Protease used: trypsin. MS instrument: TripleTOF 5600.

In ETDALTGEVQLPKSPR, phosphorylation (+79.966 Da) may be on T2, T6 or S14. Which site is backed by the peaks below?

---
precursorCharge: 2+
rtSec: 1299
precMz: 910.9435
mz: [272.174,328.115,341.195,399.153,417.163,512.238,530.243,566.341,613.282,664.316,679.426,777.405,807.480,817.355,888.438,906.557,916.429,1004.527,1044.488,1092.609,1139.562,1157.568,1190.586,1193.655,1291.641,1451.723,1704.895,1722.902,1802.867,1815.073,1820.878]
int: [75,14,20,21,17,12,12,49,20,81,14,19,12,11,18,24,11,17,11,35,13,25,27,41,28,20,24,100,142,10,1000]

ETDALTGEVQLPKS[Phospho]PR, with S14 as the site. The fragment evidence, y_5 at 664.316, b_11 at 1157.568 and y_10 at 1190.586, agrees with S14 but not with T6. It is S14, and not T2, that fits y_5 at 664.316, y_10 at 1190.586 and y_11 at 1291.641.

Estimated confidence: 99%
Peaks accounted for:
- 1820.878: precursor
- 664.316: y_5
- 272.174: y_2
- 566.341: y_5-H3PO4
- 1193.655: y_11-H3PO4
- 1092.609: y_10-H3PO4
- 1291.641: y_11
- 1190.586: y_10
- 1157.568: b_11
- 906.557: y_8-H3PO4
- 399.153: b_4-H2O
- 1451.723: b_14-H3PO4
- 613.282: b_6-H2O
- 341.195: y_3-H3PO4
- 777.405: y_6
- 888.438: y_7-NH3
- 417.163: b_4
- 1004.527: y_8
- 328.115: b_3-H2O
- 679.426: y_6-H3PO4
- 1139.562: b_11-H2O
- 512.238: b_5-H2O
- 530.243: b_5
- 807.480: y_7-H3PO4
- 916.429: b_9
- 1044.488: b_10
- 817.355: b_8